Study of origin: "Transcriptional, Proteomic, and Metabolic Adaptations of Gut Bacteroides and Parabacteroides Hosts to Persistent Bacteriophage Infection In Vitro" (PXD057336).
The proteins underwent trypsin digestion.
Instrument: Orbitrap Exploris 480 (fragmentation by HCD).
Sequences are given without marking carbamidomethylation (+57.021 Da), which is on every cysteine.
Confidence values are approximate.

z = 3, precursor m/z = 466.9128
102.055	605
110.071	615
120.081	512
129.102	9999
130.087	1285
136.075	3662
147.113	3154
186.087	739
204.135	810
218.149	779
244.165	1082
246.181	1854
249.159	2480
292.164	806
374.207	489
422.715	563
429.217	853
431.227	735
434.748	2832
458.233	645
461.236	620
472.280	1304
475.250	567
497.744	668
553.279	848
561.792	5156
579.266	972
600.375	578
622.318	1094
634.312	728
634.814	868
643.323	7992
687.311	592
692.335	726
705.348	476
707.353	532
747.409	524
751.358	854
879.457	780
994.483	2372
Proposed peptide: IYKDKEFEQAK (almost certain)
Modifications: none
Calculated monoisotopic mass: 1397.7191 Da
Explained intensity: 76%
Bond coverage: 9 of 10
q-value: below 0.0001
Peak identities:
102.055	605 "imm E"
110.071	615 "?"
120.081	512 "imm F"
129.102	9999 "y1-H2O"
130.087	1285 "y1-NH3"
136.075	3662 "imm Y"
147.113	3154 "y1"
186.087	739 "?"
204.135	810 "?"
218.149	779 "y2"
244.165	1082 "?"
246.181	1854 "?"
249.159	2480 "a2"
292.164	806 "internal-YK"
374.207	489 "?"
422.715	563 "?"
429.217	853 "y10^3"
431.227	735 "y7-H2O^2"
434.748	2832 "?"
458.233	645 "?"
461.236	620 "prec-NH3^3"
472.280	1304 "?"
475.250	567 "y4"
497.744	668 "y8^2"
553.279	848 "y9-NH3^2"
561.792	5156 "y9^2"
579.266	972 "?"
600.375	578 "?"
622.318	1094 "y5"
634.312	728 "y10-H2O^2"
634.814	868 "y10-NH3^2"
643.323	7992 "y10^2"
687.311	592 "?"
692.335	726 "?"
705.348	476 "?"
707.353	532 "?"
747.409	524 "?"
751.358	854 "y6"
879.457	780 "y7"
994.483	2372 "y8"